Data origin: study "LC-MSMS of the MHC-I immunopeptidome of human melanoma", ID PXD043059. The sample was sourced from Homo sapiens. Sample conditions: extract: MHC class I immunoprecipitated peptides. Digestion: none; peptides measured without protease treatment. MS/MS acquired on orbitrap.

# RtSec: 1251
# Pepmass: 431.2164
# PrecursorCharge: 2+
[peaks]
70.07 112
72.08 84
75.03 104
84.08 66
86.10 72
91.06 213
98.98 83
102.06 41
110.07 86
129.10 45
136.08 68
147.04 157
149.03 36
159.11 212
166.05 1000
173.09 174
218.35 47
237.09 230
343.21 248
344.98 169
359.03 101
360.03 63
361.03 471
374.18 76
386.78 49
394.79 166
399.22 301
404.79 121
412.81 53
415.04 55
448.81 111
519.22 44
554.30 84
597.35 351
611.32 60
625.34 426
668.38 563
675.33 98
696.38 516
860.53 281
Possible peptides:
#1 SVRPGGAAM(ox)	0.99
Formula: C34H60N12O12S
Precursor mass error: +0.9 ppm
Bonds covered: 5 of 8
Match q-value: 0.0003
Protein match: Rho guanine nucleotide exchange factor 11 (ARHGEF11, O15085)
Measured neutral mass: 860.418 Da
Residues the ladder does not order: S1-V2, P4-G6
Interpreted peaks: 70.07 is immonium P; 72.08 is immonium V; 102.06 is y1-CH4SO; 159.11 is a2; 166.05 is y1; 173.09 is y2-CH4SO; 237.09 is y2; 343.21 is b3; 399.22 is parent-CH4SO++; 519.22 is y6; 554.30 is b6; 597.35 is a7; 611.32 is y7-CH4SO; 625.34 is b7; 668.38 is a8; 675.33 is y7; 696.38 is b8